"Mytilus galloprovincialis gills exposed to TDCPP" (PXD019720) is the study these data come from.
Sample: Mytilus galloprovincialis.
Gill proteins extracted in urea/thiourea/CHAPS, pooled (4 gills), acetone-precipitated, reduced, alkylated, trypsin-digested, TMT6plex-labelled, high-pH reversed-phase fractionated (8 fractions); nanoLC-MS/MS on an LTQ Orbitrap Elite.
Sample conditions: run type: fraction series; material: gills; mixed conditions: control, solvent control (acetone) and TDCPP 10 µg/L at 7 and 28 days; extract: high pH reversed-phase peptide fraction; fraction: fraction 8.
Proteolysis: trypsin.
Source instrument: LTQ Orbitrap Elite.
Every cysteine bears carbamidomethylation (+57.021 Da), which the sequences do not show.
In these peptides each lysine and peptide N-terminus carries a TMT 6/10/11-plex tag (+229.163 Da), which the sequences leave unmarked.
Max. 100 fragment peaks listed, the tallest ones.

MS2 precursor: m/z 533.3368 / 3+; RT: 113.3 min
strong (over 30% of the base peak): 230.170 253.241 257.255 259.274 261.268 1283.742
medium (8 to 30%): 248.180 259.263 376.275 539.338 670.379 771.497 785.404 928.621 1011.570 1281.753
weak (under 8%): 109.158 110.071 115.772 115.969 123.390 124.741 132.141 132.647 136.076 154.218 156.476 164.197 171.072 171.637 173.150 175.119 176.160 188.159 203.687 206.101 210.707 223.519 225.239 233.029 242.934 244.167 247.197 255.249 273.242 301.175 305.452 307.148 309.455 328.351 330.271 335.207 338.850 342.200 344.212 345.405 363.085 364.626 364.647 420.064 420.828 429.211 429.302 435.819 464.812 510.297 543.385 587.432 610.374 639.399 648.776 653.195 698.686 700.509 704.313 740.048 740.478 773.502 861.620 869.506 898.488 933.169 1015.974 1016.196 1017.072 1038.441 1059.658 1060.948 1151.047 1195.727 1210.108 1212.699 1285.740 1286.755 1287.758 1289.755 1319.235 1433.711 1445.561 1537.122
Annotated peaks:
136.076  Y immonium
230.170  whole tag
376.275  y1
464.812  b4++
539.338  y2
587.432  b1
670.379  y3
700.509  b2
785.404  y4
898.488  y5
928.621  b4
1011.570  y6
1059.658  b5
Hits: {"KLIDMYK": "90%"}
PTMs: only the fixed ones; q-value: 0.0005; Protein: Transaldolase (MGAL_10B014335, A0A8B6FQW6); Location: 123-129